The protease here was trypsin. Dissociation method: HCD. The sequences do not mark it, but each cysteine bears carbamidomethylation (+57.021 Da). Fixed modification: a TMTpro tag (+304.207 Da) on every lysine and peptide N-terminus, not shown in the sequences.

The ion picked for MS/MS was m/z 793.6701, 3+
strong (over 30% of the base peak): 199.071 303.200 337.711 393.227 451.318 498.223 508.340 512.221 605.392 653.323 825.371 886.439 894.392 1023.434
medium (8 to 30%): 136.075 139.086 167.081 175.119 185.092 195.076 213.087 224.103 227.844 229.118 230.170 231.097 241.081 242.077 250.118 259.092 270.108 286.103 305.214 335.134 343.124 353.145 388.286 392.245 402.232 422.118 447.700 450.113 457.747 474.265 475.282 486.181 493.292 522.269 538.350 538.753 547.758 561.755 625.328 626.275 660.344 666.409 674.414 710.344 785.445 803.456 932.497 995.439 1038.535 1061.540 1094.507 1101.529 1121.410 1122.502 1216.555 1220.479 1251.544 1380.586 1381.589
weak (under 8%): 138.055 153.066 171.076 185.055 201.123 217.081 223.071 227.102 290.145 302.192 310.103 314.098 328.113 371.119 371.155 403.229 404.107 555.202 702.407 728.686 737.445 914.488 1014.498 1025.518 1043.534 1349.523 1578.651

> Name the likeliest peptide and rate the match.
STCGDS(ph)EVEEES(ph)PGK
Confidence: 99%
Alternative assignments: none close

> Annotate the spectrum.
605.392 → y3
508.340 → y2
1023.434 → b7-H3PO4
451.318 → y1
303.200 → y3++
825.371 → b5
653.323 → b3
337.711 → y4-H3PO4++
894.392 → b6-H3PO4
674.414 → y4-H3PO4
493.292 → b2
1122.502 → b8-H3PO4
803.456 → y5-H3PO4
710.344 → b4
392.245 → b1
241.081 → int(EE-H2O)
305.214 → whole tag
1061.540 → y7-H3PO4
1251.544 → b9-H3PO4
259.092 → int(EE)
932.497 → y6-H3PO4
229.118 → int(EV)
1220.479 → b8
475.282 → b2-H2O
1121.410 → b7
625.328 → a3
402.232 → y5-H3PO4++
231.097 → int(EE-CO)
1381.589 → b10-H3PO4 isotope
1380.586 → b10-H3PO4
201.123 → int(EV-CO)
1349.523 → b9

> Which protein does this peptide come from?
Bromodomain-containing protein 1 (BRD1, O95696), residues 803 to 817.

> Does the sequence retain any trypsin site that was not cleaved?
No site was missed.

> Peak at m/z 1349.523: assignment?
It is b9 at m/z 1349.523: the first 9 residues (STCGDSEVE), charge 1+.

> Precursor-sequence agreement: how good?
+0.1 ppm, based on a calculated m/z of 793.6700.